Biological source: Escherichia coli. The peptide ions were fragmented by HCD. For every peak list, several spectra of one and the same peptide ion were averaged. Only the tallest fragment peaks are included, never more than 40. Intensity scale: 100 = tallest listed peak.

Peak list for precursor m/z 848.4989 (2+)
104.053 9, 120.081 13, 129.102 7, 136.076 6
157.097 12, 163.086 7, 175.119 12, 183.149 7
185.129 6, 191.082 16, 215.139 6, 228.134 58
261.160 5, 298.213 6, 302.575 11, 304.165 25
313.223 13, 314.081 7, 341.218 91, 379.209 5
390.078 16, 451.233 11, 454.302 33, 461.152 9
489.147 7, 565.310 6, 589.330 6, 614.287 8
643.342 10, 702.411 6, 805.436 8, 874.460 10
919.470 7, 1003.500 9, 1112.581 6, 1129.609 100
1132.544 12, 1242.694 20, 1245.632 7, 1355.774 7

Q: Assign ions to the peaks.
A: y1 +R at 175.119; y3 +FG at 379.209; y8 at 805.436; y9 +N at 919.470; y11 +PL at 1129.609; y11^2 at 565.310; y12 +L at 1242.694; y13 +L at 1355.774; b1 +[Carbamyl]-I at 157.097; b2 +A at 228.134; b3 +L at 341.218; b4 +L at 454.302; y11-17 at 1112.581; a1 at 129.102; a3 at 313.223; int AL at 185.129; int ALL at 298.213; int VFG at 304.165; immonium F at 120.081

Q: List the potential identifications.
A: [Carbamyl]-IALLLPLNGQAAVFGR
Match confidence: near certain, 99%

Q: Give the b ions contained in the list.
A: b1, b2, b3 and b4.

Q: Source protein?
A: Penicillin-binding protein activator LpoA (lpoA, P45464), residues 259 to 274.

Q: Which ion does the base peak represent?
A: The peak at m/z 1129.609 belongs to y11, i.e. the last 11 residues (PLNGQAAVFGR), charge 1+.

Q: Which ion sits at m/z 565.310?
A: The ion at m/z 565.310 is y11^2, corresponding to the last 11 residues (PLNGQAAVFGR), charge 2+.